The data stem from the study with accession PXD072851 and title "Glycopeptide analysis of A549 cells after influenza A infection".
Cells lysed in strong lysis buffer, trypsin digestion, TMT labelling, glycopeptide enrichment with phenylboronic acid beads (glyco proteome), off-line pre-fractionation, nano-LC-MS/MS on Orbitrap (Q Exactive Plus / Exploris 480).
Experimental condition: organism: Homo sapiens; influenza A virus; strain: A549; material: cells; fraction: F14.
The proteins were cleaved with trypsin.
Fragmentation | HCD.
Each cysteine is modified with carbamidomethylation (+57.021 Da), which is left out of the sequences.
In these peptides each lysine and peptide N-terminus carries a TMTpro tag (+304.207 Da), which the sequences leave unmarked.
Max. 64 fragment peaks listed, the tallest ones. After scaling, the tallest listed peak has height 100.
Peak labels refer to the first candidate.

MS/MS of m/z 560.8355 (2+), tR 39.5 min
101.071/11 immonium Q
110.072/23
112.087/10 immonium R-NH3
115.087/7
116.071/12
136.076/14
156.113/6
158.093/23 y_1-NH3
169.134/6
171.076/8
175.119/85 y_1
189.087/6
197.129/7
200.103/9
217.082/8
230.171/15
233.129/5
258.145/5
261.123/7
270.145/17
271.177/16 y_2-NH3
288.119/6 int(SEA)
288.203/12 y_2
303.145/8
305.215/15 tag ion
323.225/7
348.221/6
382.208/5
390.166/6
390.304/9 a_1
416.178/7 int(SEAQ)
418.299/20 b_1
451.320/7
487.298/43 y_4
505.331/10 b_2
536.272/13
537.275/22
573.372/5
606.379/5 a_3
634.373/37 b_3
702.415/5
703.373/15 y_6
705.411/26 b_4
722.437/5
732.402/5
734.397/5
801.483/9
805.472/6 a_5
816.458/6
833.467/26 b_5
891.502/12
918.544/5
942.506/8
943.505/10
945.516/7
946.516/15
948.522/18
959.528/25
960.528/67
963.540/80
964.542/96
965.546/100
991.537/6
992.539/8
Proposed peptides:
1. LSEAQLR | 99%
Precursor mass error: -0.7 ppm | Matched intensity: 35% | Bonds covered: 6 of 6 | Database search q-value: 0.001 | Precursor neutral mass: 1119.656 Da | Residues whose order the peaks leave open: none